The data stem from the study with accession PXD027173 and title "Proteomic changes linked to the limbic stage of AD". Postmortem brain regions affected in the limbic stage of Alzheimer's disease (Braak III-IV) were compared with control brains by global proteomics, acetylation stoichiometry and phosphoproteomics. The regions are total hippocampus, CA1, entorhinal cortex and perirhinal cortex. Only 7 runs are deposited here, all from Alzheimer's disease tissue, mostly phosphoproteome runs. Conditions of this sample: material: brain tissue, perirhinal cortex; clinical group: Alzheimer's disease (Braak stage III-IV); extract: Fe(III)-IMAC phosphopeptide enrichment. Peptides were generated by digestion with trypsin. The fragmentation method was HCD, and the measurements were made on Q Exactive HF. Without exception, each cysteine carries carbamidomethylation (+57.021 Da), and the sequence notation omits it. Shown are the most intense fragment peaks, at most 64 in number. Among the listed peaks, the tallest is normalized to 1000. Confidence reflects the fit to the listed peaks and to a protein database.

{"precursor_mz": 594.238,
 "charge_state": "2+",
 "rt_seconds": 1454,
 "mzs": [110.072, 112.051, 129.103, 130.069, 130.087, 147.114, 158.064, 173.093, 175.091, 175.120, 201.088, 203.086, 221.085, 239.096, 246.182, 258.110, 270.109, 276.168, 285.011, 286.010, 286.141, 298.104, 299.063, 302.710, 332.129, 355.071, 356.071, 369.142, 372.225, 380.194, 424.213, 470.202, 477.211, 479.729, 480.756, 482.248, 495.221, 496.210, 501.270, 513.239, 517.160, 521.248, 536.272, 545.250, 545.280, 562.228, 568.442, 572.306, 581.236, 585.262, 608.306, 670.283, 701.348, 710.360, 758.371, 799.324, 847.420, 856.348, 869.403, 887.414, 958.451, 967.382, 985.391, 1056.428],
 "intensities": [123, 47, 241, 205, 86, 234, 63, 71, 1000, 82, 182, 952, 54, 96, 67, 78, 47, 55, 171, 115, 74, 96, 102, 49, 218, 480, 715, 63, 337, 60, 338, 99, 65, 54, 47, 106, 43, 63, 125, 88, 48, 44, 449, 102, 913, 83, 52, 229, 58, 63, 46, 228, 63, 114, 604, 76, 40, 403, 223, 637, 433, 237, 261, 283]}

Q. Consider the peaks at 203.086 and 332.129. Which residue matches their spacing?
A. The spacing of 129.043 matches glutamate (E), whose residue mass is 129.043.

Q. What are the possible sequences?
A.
#1 MAEGEAEGS(ph)VK 99%

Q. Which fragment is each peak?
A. 147.114: y1; 246.182: y2; 470.202: y4; 670.283: y6; 799.324: y7; 856.348: y8; 985.391: y9; 1056.428: y10; 203.086: b2; 332.129: b3; 129.103: y1-H2O; 130.087: y1-NH3; 372.225: y4-H3PO4; 501.270: y5-H3PO4; 581.236: y5-H2O; 572.306: y6-H3PO4; 701.348: y7-H3PO4; 758.371: y8-H3PO4; 887.414: y9-H3PO4; 967.382: y9-H2O; 958.451: y10-H3PO4; 479.729: y10-H3PO4(2+); 175.091: a2; 545.250: precursor-H3PO4(2+); 173.093: int AE-CO; 201.088: int AE; 258.110: int AEG

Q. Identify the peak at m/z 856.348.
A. At m/z 856.348: y8, corresponding to the last 8 residues (GEAEGSVK), charge 1+.

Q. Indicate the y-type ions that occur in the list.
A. y1, y2, y4, y6, y7, y8, y9 and y10.

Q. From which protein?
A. Optineurin (OPTN, Q96CV9), residues 183 to 193.